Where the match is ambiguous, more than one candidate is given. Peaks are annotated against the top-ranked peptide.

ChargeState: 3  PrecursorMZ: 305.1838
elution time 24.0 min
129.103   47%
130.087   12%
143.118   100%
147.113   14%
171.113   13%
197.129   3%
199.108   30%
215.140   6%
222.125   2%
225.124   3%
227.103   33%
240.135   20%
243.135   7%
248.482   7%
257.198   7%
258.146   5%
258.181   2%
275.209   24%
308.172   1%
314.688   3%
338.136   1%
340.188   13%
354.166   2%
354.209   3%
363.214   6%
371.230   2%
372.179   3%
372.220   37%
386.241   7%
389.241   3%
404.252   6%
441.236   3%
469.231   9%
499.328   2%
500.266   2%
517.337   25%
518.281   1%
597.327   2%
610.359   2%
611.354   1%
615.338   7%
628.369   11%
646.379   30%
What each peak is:
147.113	y1
275.209	y2
404.252	y3
517.337	y4
646.379	y5
372.220	y6++
248.482	y6+++
171.113	b2
129.103	y1-H2O
130.087	y1-NH3
257.198	y2-H2O
258.181	y2-NH3
386.241	y3-H2O
499.328	y4-H2O
628.369	y5-H2O
314.688	y5-H2O++
363.214	y6-H2O++
143.118	a2
199.108	internal PE-CO
215.140	internal EL-CO
225.124	internal EL-H2O
227.103	internal PE
240.135	internal EK-H2O
243.135	internal EL
258.146	internal EK
340.188	internal LPE
354.166	internal ELE-H2O
371.230	internal LEK
372.179	internal ELE
469.231	internal PELE
597.327	internal PELEK
Match: GLPELEKK (prob. 99%)
Chemical formula: C41H72N10O13 | Intensity explained: 94% | Bond coverage: 6 of 7 | Protein: Mitogen-activated protein kinase 12 (MAPK12, P53778) | Protein positions: 264-271

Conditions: Origin (species): Homo sapiens. The digesting enzyme was trypsin. How were the ions fragmented? By HCD.